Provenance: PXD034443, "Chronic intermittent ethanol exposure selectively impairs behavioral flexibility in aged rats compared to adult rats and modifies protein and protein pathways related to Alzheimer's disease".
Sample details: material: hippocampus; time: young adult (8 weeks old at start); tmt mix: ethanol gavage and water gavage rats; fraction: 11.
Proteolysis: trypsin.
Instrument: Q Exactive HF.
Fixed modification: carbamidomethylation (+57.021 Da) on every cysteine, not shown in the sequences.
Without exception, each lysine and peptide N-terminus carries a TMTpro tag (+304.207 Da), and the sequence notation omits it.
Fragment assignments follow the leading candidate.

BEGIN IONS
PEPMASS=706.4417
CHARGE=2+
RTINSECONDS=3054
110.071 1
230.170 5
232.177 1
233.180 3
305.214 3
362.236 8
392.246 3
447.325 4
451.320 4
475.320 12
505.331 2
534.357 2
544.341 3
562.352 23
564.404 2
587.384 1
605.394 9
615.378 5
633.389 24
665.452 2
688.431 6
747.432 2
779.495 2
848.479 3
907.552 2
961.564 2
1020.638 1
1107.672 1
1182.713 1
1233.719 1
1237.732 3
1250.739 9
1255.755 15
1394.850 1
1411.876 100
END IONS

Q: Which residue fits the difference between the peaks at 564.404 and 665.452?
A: They sit 101.048 apart, and that matches threonine (T) (residue mass 101.048).

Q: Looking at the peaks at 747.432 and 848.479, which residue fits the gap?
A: The residue matching the gap of 101.047 is threonine (T), residue mass 101.048.

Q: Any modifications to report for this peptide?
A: No modifications to list.

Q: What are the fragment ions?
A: 451.32 (y1 +K), 564.40 (y2 +L), 665.45 (y3 +T), 779.50 (y4 +N), 907.55 (y5 +Q), 1020.64 (y6 +I), 392.25 (b1 +S), 505.33 (b2 +I), 633.39 (b3 +Q), 747.43 (b4 +N), 848.48 (b5 +T), 961.56 (b6 +L), 615.38 (b3-18), 605.39 (a3), 1411.88 (p), 305.21 (tag ion)

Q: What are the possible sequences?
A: SIQNTLK, almost certain, 99%